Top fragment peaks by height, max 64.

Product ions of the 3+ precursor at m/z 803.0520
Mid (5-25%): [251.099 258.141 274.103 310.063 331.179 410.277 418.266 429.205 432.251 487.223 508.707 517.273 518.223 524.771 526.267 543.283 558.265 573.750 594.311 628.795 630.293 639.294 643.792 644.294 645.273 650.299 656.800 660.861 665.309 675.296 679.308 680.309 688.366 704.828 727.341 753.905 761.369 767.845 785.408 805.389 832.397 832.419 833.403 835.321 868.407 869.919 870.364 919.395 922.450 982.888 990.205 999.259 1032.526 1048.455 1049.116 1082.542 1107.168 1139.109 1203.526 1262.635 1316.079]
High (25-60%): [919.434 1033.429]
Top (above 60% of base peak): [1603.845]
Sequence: DSYKNDFYIGTALSADQIEEK
ID confidence: 0.90
Other contenders: none
Modified residues: none; Share of listed intensity explained: 34%; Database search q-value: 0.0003; From protein: Beta-xylanase (SAMN05444388_12214, A0A1M5W1K5); Residues: 30-50; Organism: Flavobacterium johnsoniae; Observed mass: 2406.134 Da; Residues whose order the peaks leave open: D1-F7, T11-A12, D16-K21
Fragment assignments: 258.14: y2-H2O; 274.10: internal-SAD; 508.71: b8-NH3^2; 543.28: y10-H2O^2; 573.75: b9^2; 643.79: b11-H2O^2; 644.29: b11-H2O^2 iso1; 679.31: b12-H2O^2; 761.37: y6; 832.40: y7; 870.36: b7; 919.43: y8; 1032.53: y9; 1033.43: b8; 1203.53: b10

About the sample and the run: Sample source (organism): Flavobacterium johnsoniae. Experimental condition: medium: CYE medium. Enzyme used for proteolysis: trypsin. MS/MS acquired on timsTOF Pro.